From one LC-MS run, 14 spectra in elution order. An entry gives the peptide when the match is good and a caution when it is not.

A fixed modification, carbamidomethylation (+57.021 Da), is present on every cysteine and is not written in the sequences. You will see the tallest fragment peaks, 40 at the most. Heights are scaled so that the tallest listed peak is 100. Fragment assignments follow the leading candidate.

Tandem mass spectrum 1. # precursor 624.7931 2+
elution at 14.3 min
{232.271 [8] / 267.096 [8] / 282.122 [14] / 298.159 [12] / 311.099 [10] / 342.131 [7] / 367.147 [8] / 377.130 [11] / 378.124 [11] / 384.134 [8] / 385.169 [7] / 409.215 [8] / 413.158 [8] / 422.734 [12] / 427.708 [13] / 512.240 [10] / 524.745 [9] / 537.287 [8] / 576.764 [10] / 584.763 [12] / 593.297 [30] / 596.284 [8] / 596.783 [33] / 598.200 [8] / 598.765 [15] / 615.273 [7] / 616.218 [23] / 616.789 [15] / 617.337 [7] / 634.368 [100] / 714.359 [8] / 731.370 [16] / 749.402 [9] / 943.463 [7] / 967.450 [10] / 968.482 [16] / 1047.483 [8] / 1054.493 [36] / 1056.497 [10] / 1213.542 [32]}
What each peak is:
b3 282.122
a4 385.169
b4 413.158
y10²⁺ 596.284
y5-NH3 617.337
y5 634.368
y6-H2O 731.370
y6 749.402
y8 967.450
y9 1054.493
Possible identities: {"GHSMSDPAKYR": "99%"}
Molecular formula: C52H81N17O17S
Organism: Caulobacter vibrioides

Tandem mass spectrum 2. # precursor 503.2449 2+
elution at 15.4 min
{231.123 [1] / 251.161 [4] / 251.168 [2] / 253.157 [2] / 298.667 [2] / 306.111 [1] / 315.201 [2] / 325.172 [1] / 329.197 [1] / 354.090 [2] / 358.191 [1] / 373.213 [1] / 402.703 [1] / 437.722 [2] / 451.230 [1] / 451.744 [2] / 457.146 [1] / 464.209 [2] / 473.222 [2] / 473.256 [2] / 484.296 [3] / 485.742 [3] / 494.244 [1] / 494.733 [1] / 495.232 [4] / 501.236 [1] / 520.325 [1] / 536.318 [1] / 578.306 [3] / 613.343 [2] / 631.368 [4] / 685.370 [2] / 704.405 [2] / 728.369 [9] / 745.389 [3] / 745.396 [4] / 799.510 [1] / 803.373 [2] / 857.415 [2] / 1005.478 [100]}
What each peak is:
y4²⁺ 251.168
y7²⁺ 437.722
y4-NH3 484.296
precursor-H2O²⁺ 494.244
precursor-NH3²⁺ 494.733
y5-NH3 613.343
y6-NH3 728.369
y6 745.396
y7-NH3 857.415
precursor 1005.478
Possible identities: {"MEDELRGR": "90%"}
Molecular formula: C39H68N14O15S
Organism: Caulobacter vibrioides

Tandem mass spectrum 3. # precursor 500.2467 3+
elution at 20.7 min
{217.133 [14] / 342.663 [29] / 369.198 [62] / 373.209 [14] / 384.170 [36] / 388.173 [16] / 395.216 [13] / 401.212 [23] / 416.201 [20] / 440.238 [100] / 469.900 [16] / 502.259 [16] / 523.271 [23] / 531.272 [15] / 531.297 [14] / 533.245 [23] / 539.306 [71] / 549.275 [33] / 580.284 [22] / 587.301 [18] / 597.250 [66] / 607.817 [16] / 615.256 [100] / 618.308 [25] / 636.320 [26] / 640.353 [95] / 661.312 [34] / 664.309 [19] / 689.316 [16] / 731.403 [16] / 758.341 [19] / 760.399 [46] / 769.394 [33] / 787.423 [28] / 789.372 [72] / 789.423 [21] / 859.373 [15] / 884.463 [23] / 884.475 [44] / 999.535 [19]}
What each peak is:
y3 369.198
b3 384.170
y4 440.238
y5 539.306
y11-H2O²⁺ 549.275
b6-H2O 597.250
y12²⁺ 607.817
b6 615.256
y6 640.353
y7 787.423
b8 859.373
y8 884.475
Possible identities: {"M(+15.99)HVSGSPFTVAHGR": "99%"}
Molecular formula: C64H99N21O19S
Organism: Caulobacter vibrioides

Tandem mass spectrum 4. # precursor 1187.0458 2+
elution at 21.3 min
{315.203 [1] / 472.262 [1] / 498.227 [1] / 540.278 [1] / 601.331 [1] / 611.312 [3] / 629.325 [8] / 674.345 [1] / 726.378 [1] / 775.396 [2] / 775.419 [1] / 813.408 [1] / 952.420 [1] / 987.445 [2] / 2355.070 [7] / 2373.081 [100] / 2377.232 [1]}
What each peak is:
y3 315.203
b6-H2O 540.278
a7 601.331
b7-H2O 611.312
b7 629.325
y8 674.345
b8 726.378
y9 775.396
b9 813.408
y22²⁺ 987.445
precursor 2373.081
Possible identities: {"LSAQASAPSPSGNADEDTGGGSTAPK": "90%"}
Molecular formula: C95H153N29O42
Organism: Caulobacter vibrioides

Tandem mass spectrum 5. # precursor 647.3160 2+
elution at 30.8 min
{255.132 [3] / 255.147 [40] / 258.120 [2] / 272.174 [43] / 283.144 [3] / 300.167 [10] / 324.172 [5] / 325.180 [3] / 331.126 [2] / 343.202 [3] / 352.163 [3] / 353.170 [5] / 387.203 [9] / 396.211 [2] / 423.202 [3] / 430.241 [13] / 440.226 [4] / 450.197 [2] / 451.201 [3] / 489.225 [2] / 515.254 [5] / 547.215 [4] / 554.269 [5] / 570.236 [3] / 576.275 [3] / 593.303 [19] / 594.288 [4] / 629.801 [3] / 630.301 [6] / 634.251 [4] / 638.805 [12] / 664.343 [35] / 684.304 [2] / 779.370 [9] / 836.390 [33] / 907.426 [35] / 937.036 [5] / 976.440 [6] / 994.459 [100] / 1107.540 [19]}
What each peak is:
y2-NH3 255.147
y2 272.174
b2 300.167
int. SAGD 331.126
b3 387.203
y4 430.241
b4-H2O 440.226
y10-NH3²⁺ 489.225
b5 515.254
y11²⁺ 554.269
y5-NH3 576.275
y5 593.303
precursor-NH3²⁺ 638.805
y6 664.343
y7 779.370
y8 836.390
y9 907.426
y10-H2O 976.440
y10 994.459
y11 1107.540
Possible identities: {"WLSAGDAYSAPR": "99%"}
Molecular formula: C58H84N16O18
Organism: Caulobacter vibrioides

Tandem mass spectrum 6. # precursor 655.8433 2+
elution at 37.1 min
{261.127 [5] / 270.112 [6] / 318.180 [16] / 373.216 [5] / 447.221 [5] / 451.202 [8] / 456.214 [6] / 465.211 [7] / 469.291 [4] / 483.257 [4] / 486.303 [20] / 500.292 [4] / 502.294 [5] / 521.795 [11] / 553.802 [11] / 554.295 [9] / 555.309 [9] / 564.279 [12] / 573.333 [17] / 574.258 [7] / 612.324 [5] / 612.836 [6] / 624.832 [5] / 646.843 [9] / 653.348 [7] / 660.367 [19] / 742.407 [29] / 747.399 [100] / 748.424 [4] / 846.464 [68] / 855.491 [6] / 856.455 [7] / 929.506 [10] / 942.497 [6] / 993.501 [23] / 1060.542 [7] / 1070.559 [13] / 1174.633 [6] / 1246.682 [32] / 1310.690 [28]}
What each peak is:
int. LM(+15.99) 261.127
b3 318.180
b4 465.211
y4 486.303
y10-CH4SO²⁺ 521.795
y10²⁺ 553.802
b5 564.279
y5 573.333
precursor-H2O²⁺ 646.843
y6 660.367
y7 747.399
y8 846.464
y9-CH4SO 929.506
y9 993.501
Possible identities: {"GFLM(+15.99)VSSSPLTR": "99%"}
Molecular formula: C57H95N15O18S
Organism: Caulobacter vibrioides

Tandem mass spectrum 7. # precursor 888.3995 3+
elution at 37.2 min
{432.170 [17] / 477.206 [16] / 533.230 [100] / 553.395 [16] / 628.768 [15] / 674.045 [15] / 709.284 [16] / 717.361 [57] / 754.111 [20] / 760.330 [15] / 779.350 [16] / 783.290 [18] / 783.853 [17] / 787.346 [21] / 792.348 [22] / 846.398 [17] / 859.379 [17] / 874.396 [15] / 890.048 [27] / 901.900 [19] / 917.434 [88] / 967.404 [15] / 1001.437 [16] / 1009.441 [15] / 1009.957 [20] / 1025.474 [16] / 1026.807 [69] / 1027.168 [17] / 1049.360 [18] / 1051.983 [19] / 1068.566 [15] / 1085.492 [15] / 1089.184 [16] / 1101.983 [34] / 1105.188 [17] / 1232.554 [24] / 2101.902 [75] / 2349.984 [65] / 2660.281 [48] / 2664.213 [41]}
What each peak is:
int. HYM 432.170
int. NQYA 477.206
y5 533.230
y7 717.361
b14-NH3²⁺ 783.853
b14²⁺ 792.348
y8 846.398
y9 917.434
b18²⁺ 1009.441
b20-H2O²⁺ 1085.492
y20²⁺ 1101.983
y19 2101.902
y21 2349.984
Possible identities: {"SILM(+15.99)TGYAHYMGNQYAEAIGDADR": "85%"}
Molecular formula: C114H171N31O39S2
Organism: Caulobacter vibrioides

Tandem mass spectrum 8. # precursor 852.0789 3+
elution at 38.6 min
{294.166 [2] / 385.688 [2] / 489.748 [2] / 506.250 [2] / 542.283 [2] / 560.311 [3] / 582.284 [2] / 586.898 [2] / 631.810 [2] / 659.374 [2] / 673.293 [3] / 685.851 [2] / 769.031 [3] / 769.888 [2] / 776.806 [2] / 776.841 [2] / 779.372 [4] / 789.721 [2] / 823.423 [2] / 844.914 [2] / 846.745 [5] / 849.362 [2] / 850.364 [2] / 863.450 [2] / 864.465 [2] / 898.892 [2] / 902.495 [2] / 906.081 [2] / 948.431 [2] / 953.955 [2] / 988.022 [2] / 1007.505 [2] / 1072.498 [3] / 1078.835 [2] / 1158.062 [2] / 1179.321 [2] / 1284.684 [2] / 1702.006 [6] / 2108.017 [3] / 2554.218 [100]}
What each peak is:
b2 294.166
b6²⁺ 385.688
b4 506.250
y5-H2O 542.283
y5 560.311
y6 659.374
b14²⁺ 849.362
b15²⁺ 898.892
b16²⁺ 948.431
b18 2108.017
precursor 2554.218
Possible identities: {"HRPDYTPHVDCGDFVVVINADK": "90%"}
Molecular formula: C112H168N32O35S
Organism: Caulobacter vibrioides

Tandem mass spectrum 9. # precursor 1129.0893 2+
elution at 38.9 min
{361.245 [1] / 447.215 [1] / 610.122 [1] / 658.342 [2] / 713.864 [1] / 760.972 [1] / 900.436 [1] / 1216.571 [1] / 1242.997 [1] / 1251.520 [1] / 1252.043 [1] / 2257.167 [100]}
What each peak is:
y3 361.245
b11²⁺ 658.342
b10 1216.571
precursor 2257.167
Possible identities: {"RVNMMEQVLDVPQQEVITK": "60%"}

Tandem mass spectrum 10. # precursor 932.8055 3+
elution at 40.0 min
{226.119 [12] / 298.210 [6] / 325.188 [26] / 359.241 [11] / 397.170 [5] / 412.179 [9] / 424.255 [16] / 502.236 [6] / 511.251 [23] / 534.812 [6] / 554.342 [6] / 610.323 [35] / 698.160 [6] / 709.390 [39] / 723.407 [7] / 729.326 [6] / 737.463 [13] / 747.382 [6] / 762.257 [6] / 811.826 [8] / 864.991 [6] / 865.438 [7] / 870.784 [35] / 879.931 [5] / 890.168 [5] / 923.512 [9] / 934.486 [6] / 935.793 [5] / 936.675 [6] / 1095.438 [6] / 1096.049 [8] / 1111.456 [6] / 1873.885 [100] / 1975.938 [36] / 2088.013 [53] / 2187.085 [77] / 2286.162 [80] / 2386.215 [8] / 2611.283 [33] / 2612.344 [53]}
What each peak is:
int. PQ 226.119
int. VVV 298.210
int. PQV 325.188
y3 359.241
b4 412.179
int. PQVV 424.255
b5 511.251
b6 610.323
b7 709.390
y23³⁺ 870.784
y15-H2O²⁺ 879.931
b9 923.512
y16 1873.885
y18 2088.013
y19 2187.085
y20 2286.162
Possible identities: {"ADPQVVVLTPGVYNSAYYEHAYLAR": "90%"}
Molecular formula: C129H190N32O38
Organism: Caulobacter vibrioides

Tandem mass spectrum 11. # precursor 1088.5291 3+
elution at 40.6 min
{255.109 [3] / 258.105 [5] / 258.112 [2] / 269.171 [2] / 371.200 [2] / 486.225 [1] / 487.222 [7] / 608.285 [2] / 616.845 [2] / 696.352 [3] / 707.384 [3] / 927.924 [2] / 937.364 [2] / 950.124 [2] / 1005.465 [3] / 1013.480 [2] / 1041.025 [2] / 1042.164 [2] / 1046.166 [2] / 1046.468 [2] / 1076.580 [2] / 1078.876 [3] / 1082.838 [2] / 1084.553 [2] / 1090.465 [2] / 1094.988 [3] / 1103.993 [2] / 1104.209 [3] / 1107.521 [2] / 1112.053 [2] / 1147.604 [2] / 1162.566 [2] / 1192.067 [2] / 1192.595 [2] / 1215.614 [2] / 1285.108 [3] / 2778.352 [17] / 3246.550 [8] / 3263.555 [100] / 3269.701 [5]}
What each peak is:
b3 258.105
b5 486.225
b7 696.352
y10 1076.580
precursor-NH3³⁺ 1082.838
y25 2778.352
precursor 3263.555
Possible identities: {"GAELDPLWETADADRGNNVYEGAITPM(+15.99)TLK": "60%"}

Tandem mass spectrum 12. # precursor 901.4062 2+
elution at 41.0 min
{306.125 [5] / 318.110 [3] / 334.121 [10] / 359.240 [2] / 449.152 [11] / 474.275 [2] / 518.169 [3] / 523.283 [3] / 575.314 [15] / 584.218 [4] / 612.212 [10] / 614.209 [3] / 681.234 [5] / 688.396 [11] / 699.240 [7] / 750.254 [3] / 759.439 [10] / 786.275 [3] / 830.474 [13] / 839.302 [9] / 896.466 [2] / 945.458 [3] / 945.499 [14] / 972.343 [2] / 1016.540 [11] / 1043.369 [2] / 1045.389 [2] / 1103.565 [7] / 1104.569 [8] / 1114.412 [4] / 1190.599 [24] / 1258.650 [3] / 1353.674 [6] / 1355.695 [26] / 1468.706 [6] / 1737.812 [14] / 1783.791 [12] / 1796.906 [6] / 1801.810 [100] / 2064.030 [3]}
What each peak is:
a2 306.125
b2 334.121
y3 359.240
b3 449.152
y4 474.275
y5 575.314
a4 584.218
b4 612.212
b5-H2O 681.234
y6 688.396
b5 699.240
y7 759.439
b6 786.275
y8 830.474
b7-H2O 839.302
y9 945.499
b8 972.343
y10 1016.540
b9 1043.369
y11 1103.565
y11 13C 1104.569
b10 1114.412
y12 1190.599
y13 1353.674
y14 1468.706
precursor 1801.810
Possible identities: {"M(+15.99)WDYSSADAALTDALR": "99%"}
Molecular formula: C77H116N20O28S
Organism: Caulobacter vibrioides

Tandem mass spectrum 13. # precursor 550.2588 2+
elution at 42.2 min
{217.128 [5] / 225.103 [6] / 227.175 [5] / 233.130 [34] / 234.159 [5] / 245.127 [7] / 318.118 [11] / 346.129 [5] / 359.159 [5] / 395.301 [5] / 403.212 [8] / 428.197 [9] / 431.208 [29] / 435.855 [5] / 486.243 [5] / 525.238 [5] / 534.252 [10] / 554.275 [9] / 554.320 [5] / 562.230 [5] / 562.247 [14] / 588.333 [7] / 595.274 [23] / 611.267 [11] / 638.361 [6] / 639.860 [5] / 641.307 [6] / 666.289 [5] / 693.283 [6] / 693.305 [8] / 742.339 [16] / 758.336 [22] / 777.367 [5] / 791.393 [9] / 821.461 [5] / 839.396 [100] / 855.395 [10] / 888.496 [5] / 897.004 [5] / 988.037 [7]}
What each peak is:
a2 233.130
int. PFW 431.208
int. PFWM 562.247
y4 595.274
y5 742.339
y6 839.396
Possible identities: {"M(+15.99)LPFWMMK": "40%", "MLPFWM(+15.99)MK": "25%", "MLPFWMM(+15.99)K": "25%"}
The fragments leave the site open.
Organism: Caulobacter vibrioides

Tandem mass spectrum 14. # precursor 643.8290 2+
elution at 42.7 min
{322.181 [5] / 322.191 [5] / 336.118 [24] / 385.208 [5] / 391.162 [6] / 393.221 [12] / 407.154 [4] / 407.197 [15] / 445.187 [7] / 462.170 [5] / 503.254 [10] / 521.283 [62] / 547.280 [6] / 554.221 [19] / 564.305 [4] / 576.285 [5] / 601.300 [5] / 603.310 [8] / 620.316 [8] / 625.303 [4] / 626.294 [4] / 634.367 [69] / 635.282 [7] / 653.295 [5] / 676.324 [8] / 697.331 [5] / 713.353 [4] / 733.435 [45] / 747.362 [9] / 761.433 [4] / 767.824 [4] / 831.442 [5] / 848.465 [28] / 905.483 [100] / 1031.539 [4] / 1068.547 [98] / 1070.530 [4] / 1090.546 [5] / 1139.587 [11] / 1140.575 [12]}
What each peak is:
y2 322.191
int. YGD 336.118
int. GDVL 385.208
y3 393.221
int. AYGD 407.154
y4 521.283
b5 554.221
a6 625.303
y5 634.367
b6-H2O 635.282
b6 653.295
y6 733.435
y7-NH3 831.442
y7 848.465
y8 905.483
y9 1068.547
y10 1139.587
Possible identities: {"FAYGDVLQAFR": "99%"}
Molecular formula: C61H87N15O16
Organism: Caulobacter vibrioides

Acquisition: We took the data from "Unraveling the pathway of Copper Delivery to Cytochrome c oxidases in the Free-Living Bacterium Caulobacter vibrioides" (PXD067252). The origin of the sample is Caulobacter vibrioides NA1000. Sample conditions: strain: NA1000; material: whole cells. Digestion: trypsin. Analysis was carried out on timsTOF Pro.